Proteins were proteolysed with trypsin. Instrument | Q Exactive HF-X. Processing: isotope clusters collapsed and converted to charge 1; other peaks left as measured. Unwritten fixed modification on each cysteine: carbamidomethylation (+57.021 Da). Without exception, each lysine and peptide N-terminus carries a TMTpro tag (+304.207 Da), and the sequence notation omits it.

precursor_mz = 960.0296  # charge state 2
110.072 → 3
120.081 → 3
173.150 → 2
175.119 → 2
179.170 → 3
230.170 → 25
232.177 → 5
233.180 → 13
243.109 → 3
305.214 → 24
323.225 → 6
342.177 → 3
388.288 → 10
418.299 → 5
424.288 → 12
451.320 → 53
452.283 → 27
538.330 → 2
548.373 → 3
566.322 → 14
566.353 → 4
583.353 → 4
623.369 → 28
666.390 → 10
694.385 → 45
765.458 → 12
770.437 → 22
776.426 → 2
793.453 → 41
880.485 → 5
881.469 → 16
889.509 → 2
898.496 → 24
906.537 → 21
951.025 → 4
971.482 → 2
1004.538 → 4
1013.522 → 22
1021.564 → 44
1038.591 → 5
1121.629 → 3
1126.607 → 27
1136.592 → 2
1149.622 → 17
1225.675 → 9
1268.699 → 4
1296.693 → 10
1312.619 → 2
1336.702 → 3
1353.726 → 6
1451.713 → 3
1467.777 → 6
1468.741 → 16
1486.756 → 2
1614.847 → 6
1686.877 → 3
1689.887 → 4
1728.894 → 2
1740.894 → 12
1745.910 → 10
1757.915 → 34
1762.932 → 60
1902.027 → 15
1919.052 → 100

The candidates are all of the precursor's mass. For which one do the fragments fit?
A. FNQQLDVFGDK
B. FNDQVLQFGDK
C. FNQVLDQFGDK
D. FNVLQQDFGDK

FNQVLDQFGDK (C).

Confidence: 99%
Assignments: 1919.052 -> precursor, 451.320 -> y1, 694.385 -> b3, 1021.564 -> b6, 793.453 -> b4, 623.369 -> y3, 452.283 -> b1, 1126.607 -> y7, 898.496 -> y5, 305.214 -> whole tag, 770.437 -> y4, 1013.522 -> y6, 906.537 -> b5, 1149.622 -> b7, 881.469 -> y5-NH3, 1468.741 -> b10, 566.322 -> b2, 424.288 -> a1, 765.458 -> a4, 666.390 -> a3, 1296.693 -> b8, 1225.675 -> y8, 1467.777 -> y10, 880.485 -> y5-H2O, 1004.538 -> b6-NH3, 566.353 -> y2, 951.025 -> precursor-H2O++, 1268.699 -> a8, 342.177 -> NQV internal, 1121.629 -> a7, 243.109 -> NQ internal, 120.081 -> immonium F, 1451.713 -> b10-NH3, 776.426 -> b4-NH3, 538.330 -> a2, 889.509 -> b5-NH3